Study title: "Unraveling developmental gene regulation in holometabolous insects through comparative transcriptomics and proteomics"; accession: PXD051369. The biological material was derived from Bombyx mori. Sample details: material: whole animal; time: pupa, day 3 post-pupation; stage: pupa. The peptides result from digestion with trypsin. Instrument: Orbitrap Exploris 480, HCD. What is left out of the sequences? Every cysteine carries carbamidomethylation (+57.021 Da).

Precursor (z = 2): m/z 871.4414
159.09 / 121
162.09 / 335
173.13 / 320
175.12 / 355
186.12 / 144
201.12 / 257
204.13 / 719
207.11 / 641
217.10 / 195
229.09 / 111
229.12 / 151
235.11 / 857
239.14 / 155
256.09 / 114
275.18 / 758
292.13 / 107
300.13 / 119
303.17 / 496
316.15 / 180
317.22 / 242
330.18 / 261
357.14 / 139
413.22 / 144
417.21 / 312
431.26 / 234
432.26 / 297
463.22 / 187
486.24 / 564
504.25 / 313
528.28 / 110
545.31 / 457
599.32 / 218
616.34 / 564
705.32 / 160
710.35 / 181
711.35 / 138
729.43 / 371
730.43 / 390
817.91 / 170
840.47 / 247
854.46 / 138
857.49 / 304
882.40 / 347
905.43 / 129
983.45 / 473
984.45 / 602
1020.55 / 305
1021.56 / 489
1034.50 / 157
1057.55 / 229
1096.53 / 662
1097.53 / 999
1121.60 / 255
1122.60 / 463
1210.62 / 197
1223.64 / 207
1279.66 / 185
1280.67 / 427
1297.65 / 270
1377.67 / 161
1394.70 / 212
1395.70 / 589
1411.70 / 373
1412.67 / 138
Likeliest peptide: FSIDGTTYQLANNIGK
Confidence: 0.99
Alternatives: none
PTMs: none
Error: -0.0 ppm
Share of listed intensity explained: 36%
Backbone bonds with an ion: 12 of 15
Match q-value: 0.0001
Species: Bombyx mori
Precursor neutral mass: 1740.868 Da
Peak identities:
186.12 y2-H2O+
204.13 y2+
207.11 a2+
217.10 b2-H2O+
235.11 b2+
300.13 int(ANN)
316.15 int(SID)
317.22 y3+
330.18 b3-H2O+
413.22 int(LANN)
431.26 y4+
463.22 b4+
528.28 y5-NH3+
545.31 y5+
599.32 y6-NH3+
616.34 y6+
729.43 y7+
840.47 y8-NH3+
857.49 y8+
1020.55 y9+
1121.60 y10+
1279.66 y12+
1377.67 y13-NH3+
1394.70 y13+